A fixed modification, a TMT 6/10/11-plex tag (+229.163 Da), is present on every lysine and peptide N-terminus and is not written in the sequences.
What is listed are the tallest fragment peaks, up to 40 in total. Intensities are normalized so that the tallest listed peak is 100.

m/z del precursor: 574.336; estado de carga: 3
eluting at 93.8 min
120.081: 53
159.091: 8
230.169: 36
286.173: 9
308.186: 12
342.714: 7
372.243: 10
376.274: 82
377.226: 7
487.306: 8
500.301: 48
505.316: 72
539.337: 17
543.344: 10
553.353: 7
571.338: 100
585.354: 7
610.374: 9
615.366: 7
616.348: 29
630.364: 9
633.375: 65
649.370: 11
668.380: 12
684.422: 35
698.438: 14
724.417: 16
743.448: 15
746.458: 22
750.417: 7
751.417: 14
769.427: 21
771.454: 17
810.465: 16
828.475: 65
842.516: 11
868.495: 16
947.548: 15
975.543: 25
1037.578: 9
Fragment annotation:
376.274 → y1 +K
505.316 → y2 +E
633.375 → y3 +Q
746.458 → y4 +L
1037.578 → y7 +SGF
372.243 → b2 +AA
500.301 → b3 +Q
571.338 → b4 +A
684.422 → b5 +I
771.454 → b6 +S
828.475 → b7 +G
975.543 → b8 +F
487.306 → y2-H2O
615.366 → y3-H2O
616.348 → y3-NH3
308.186 → y3-H2O²⁺
810.465 → b7-H2O
543.344 → a4
947.548 → a8
120.081 → Imm-F
230.169 → tag ion
Match: AAQAISGFLQEK (secure, 99%)
Modified residues: only the fixed ones; Monoisotopic mass: 1719.9925 Da; Bonds covered: 10 of 11

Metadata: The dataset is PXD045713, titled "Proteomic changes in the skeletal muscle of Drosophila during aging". Source organism: Drosophila melanogaster. Conditions of this sample: run type: fraction series; strain: w1118; material: thorax (skeletal muscle), male; mixed conditions: age 1 week and 8 weeks; fraction: 4. Proteolysis: trypsin. Instrument = Orbitrap Fusion; fragmentation = HCD.